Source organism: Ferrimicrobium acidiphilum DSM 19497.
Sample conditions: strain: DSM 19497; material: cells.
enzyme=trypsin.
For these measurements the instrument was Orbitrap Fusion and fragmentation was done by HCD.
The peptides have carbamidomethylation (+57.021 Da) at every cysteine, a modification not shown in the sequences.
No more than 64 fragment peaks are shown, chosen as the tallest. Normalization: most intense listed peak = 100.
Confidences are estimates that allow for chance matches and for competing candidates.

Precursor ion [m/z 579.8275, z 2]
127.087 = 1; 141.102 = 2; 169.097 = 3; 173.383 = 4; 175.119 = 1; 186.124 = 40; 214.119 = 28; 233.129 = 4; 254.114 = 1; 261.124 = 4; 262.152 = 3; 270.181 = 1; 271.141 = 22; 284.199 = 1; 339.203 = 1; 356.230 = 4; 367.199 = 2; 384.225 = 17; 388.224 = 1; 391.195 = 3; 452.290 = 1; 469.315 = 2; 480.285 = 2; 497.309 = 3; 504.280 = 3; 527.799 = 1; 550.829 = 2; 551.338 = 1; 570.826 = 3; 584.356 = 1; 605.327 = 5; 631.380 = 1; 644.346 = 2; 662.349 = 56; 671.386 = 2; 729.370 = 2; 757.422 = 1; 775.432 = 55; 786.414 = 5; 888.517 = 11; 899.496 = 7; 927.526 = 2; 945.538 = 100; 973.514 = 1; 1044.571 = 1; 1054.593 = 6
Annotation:
175.119 y1
262.152 y2
391.195 y3
504.280 y4
605.327 y5
662.349 y6
775.432 y7
388.224 y7 2+
888.517 y8
945.538 y9
214.119 b2
271.141 b3
384.225 b4
497.309 b5
757.422 y7-H2O
927.526 y9-H2O
254.114 b3-NH3
367.199 b4-NH3
480.285 b5-NH3
186.124 a2
356.230 a4
469.315 a5
570.826 precursor-H2O 2+
270.181 internal VGL
284.199 internal GLI
Possible sequences: {"NVGLIGTIESR": "near certain"}
PTMs: none
Molecular formula: C49H87N15O17
Theoretical neutral mass: 1157.6404 Da
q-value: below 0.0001
Protein match: UDP-N-acetylmuramyl-tripeptide synthetase (murE1, A0A0D8FYN7)
Species: Ferrimicrobium acidiphilum
Neutral mass: 1157.640 Da
Stretches of unproven order: N1-V2